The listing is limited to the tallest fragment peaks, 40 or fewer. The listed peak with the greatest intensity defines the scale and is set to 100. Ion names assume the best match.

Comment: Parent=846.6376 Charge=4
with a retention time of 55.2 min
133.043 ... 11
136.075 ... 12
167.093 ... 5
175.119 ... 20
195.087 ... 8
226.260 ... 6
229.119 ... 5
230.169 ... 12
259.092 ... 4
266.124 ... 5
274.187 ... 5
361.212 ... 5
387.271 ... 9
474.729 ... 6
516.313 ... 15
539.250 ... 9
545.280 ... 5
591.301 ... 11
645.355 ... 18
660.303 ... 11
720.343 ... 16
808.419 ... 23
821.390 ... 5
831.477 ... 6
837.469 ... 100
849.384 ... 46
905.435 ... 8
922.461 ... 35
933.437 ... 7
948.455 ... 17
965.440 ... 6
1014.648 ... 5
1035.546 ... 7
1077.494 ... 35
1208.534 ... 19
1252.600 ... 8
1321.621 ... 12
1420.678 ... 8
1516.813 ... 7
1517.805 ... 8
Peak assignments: 175.119 (y1 +R); 274.187 (y2 +V); 387.271 (y3 +L); 516.313 (y4 +E); 645.355 (y5 +E); 808.419 (y6 +Y); 922.461 (y7 +N); 1035.546 (y8 +I); 1252.600 (y10 +GC(+57.02)); 361.212 (b1 +(+229.16)-M); 591.301 (b3 +TE); 720.343 (b4 +E); 849.384 (b5 +E); 948.455 (b6 +V); 1077.494 (b7 +E); 1208.534 (b8 +M); 1321.621 (b9 +L); 1420.678 (b10 +V); 965.440 (b15(2+)); 905.435 (y7-NH3); 821.390 (a5); 167.093 (GH-CO internal); 195.087 (GH internal); 229.119 (EV internal); 259.092 (EE internal); 266.124 (AGH internal); 133.043 (Imm-C(cam)); 136.075 (Imm-Y); 230.169 (intact tag)
Proposed peptide: (+229.16)-MTEEEVEMLVAGHEDSN(+0.98)GC(+57.02)INYEELVR [90%]
Modifications: a TMT 6/10/11-plex tag on the N-terminus, deamidation on N17 and carbamidomethylation on C19
Molecular formula: C138[13C]4H224N35[15N]O53S3
Theoretical neutral mass: 3382.5206 Da
Precursor error: +0.2 ppm
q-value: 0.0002
Protein match: Isoform Smooth muscle of Myosin light polypeptide 6 (MYL6, P60660-2)
Location: 120-146
Organism: Homo sapiens
Measured neutral mass: 3382.521 Da
Residues the ladder does not order: T2-E3, A11-D15, S16-N17, G18-C19

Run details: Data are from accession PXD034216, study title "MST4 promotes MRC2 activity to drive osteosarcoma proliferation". The biological material was derived from Homo sapiens. Conditions of this sample: strain: SaOS-2; material: osteosarcoma cells; tmt mix: MST4 overexpression and empty vector control, three replicates each. Protease used: trypsin. Run on Orbitrap Fusion, fragmented with HCD.